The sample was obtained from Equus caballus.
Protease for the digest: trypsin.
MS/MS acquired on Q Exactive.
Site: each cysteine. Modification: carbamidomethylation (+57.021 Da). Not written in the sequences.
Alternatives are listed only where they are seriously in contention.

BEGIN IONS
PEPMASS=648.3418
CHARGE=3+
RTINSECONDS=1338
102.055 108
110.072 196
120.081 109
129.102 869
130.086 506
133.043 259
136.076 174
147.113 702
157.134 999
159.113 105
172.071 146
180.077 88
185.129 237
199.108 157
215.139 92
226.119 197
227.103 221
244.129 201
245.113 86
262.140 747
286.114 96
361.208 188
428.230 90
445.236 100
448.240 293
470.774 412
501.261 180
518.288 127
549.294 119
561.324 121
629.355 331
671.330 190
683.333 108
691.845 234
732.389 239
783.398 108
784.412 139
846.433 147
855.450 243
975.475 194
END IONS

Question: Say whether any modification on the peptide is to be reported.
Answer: Negative.

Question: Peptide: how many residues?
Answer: A total of 17 residues.

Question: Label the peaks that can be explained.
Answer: y1 (147.11); y2 (262.14); y3 (361.21); y4 (448.24); y5 (561.32); y7 (732.39); y8 (846.43); y9 (975.48); b2 (185.13); b4 (501.26); b5 (629.36); b7 (855.45); b7^2 (428.23); b9^2 (549.29); b12^2 (691.85); y1-H2O (129.10); y1-NH3 (130.09); y2-H2O (244.13); y2-NH3 (245.11); b12-NH3^2 (683.33); b14-NH3^2 (783.40); a2 (157.13); internal NG (172.07); internal PE-CO (199.11); internal PE (227.10); internal NGN (286.11); internal CRK (445.24); imm. E (102.06); imm. C(cam) (133.04)

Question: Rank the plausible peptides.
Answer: {"ALCRKPEIENGNLSVDK": "high, 99%"}

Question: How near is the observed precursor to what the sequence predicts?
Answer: Error +4.8 ppm vs. calculated m/z 648.3387.

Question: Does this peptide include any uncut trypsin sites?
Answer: 1, on the C-terminal side of R4.